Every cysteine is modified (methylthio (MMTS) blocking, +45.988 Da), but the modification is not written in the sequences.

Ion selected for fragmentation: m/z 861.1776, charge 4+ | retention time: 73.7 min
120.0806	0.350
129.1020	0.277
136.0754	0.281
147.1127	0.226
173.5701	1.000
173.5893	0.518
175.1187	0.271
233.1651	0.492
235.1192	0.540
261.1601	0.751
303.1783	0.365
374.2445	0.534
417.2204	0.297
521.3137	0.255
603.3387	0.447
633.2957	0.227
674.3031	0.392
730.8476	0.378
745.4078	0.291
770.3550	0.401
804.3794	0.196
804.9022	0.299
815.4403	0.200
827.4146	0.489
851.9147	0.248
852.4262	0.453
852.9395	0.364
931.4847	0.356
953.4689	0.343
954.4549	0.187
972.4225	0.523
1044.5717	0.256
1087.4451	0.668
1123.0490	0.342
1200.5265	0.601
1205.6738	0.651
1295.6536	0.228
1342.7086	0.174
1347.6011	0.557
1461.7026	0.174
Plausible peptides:
- HPPENGKPNILNCYVTQ[Deamidated]FHPPHIEIQMLK, 50%
- HPPENGKPNILN[Deamidated]CYVTQFHPPHIEIQMLK, 15%
- HPPENGKPNILNCYVTQFHPPHIEIQMLK with an M+1 precursor, 10%
- HPPEN[Deamidated]GKPNILNCYVTQFHPPHIEIQMLK, 10%
Peaks accounted for under the best match: 147.1127 -> y_1, 1205.6738 -> y_10, 603.3387 -> y_10^2, 1342.7086 -> y_11, 745.4078 -> y_12^2, 1123.0490 -> y_18^2, 235.1192 -> b_2, 730.8476 -> b_13^2, 129.1020 -> y_1-H2O, 953.4689 -> b_9-H2O, 954.4549 -> b_9-NH3, 120.0806 -> imm F, 136.0754 -> imm Y

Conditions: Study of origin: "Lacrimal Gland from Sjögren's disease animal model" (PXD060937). The sample derives from Mus musculus. Sample conditions: material: lacrimal gland; strain: NOR/LtJ (NOD-derived); health: Sjögren's disease model (dry eye); time: 38 weeks of age; extract: urea lysate, S-Trap tryptic digest. Peptides were generated by digestion with trypsin. Fragmentation was carried out by HCD, with Orbitrap Fusion ETD as the instrument.